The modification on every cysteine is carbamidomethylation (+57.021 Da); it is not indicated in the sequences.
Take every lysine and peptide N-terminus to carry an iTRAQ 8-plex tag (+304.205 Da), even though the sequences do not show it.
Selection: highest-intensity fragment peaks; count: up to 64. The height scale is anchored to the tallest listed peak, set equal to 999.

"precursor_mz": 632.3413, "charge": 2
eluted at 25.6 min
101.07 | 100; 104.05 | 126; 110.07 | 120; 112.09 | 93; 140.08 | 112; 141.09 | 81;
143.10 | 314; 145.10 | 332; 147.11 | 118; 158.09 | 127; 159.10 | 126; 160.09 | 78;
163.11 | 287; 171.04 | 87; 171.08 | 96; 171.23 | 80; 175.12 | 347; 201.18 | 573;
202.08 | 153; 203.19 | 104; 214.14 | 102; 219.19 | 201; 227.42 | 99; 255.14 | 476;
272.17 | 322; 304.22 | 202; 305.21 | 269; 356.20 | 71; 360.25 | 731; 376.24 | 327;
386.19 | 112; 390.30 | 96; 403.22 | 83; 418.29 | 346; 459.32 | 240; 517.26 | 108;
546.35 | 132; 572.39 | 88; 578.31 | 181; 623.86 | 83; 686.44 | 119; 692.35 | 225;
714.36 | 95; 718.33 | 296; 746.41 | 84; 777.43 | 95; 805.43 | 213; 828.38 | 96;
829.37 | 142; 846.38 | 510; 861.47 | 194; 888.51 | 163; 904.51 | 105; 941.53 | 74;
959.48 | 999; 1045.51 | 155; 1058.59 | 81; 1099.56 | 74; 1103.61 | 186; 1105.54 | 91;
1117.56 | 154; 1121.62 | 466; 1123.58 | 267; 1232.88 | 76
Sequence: IQNSNMPR
Conf.: 99%
PTMs: only the fixed ones; Monoisotopic mass: 1262.6708 Da; Error: -2.2 ppm; Matched intensity: 29%; From protein: GB1/RHD3-type G domain-containing protein (LOC102181554, A0A452EAJ5); Position in protein: 214-221; Organism: Capra hircus; Observed mass: 1262.668 Da
Assigned peaks: 101.07 imm Q; 104.05 imm M; 112.09 imm R-17; 158.09 y1-17; 175.12 y1; 255.14 y2-17; 272.17 y2; 386.19 y3-17; 390.30 a1; 403.22 y3; 418.29 b1; 517.26 y4; 546.35 b2; 718.33 y6; 828.38 y7-18; 829.37 y7-17; 846.38 y7; 861.47 b5

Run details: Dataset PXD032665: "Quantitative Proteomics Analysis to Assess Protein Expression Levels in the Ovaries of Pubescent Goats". The sample was sourced from Capra hircus. Sample details: strain: Anhui white goat; material: ovary; itraq mix: prepubertal and pubertal ovaries. Digestion: trypsin. The data come from Q Exactive HF.